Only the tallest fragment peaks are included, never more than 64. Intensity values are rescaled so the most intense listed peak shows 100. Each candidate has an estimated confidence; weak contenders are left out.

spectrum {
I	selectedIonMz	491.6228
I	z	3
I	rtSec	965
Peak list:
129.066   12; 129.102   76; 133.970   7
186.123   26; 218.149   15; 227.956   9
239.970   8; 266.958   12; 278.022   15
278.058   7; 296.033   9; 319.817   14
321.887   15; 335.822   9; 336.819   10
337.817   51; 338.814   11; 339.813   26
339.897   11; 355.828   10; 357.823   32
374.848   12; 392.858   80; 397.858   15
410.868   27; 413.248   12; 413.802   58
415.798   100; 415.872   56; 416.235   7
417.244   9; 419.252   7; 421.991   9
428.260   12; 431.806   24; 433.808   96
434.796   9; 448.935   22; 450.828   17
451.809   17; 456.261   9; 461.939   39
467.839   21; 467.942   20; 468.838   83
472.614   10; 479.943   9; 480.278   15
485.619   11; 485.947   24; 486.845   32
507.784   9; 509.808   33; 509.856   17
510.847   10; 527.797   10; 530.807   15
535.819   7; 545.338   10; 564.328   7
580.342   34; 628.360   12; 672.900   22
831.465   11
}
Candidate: GAGKVTKSAQKAQKA
Estimated confidence: 0.90
Other contenders: none
Modifications: none
Elemental formula: C62H113N21O20
Precursor error: -0.3 ppm
Share of listed intensity explained: 17%
Bonds covered: 10 of 14
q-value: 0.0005
Precursor neutral mass: 1471.847 Da
Fragment matches:
129.066	b2+
218.149	y2+
413.248	b5+
416.235	y8++
417.244	y4+
448.935	y13+++
472.614	y14+++
480.278	y9++
485.619	p-H2O+++
485.947	p-NH3+++
530.807	y10++
545.338	y5+
564.328	b12++
580.342	y11++
628.360	b13++
672.900	y13++
831.465	y8+

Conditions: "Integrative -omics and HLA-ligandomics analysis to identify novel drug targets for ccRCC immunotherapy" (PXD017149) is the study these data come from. Origin (species): Homo sapiens. Sample conditions: material: tumor tissue; clinical group: clear cell renal cell carcinoma; extract: HLA class II peptides (Tü39 and L243 immunoprecipitation). Digestion enzyme: none used. Precursors were fragmented using HCD; instrument: LTQ Orbitrap.